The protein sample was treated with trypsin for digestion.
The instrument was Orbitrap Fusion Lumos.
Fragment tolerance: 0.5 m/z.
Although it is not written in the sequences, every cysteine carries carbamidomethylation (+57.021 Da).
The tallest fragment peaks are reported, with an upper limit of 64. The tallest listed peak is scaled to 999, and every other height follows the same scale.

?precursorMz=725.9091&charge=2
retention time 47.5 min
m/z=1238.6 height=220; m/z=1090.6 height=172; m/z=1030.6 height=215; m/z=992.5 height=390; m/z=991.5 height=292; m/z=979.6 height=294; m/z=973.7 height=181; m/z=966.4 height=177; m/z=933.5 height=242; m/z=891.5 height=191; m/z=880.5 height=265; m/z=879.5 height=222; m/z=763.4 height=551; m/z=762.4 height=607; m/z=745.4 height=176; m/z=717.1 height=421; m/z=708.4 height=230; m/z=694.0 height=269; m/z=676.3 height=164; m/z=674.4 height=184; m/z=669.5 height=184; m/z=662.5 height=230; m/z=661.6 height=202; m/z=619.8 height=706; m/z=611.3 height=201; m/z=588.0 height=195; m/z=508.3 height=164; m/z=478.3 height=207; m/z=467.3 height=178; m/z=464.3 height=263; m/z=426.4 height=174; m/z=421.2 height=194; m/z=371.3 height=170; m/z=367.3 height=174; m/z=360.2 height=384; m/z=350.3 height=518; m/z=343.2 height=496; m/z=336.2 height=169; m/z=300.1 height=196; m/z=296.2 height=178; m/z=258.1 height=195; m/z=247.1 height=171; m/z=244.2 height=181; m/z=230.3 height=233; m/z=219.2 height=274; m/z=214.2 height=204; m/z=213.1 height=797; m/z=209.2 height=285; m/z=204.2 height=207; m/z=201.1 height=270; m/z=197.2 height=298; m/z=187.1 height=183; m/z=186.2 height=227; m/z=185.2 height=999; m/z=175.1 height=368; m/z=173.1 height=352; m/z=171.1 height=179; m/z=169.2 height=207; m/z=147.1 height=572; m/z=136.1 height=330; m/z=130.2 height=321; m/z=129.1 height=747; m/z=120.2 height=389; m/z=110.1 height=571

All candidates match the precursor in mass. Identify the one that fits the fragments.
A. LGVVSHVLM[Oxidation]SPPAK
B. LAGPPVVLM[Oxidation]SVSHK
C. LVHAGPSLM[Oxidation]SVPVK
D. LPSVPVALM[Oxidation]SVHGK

Chosen: C (LVHAGPSLM[Oxidation]SVPVK). Matched b and y ions per candidate: 3 for A, 5 for B, 13 for C and 4 for D.

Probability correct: 95%
Explained peaks: 185.2 -> a2, 213.1 -> b2, 129.1 -> y1-H2O, 619.8 -> y12^2, 147.1 -> y1, 110.1 -> immonium H, 350.3 -> b3, 343.2 -> y3, 717.1 -> precursor-H2O^2, 991.5 -> b10-H2O, 662.5 -> b7, 1238.6 -> y12, 1030.6 -> y10, 478.3 -> b5, 421.2 -> b4, 669.5 -> y13^2, 973.7 -> y9, 1090.6 -> b11-H2O, 676.3 -> y6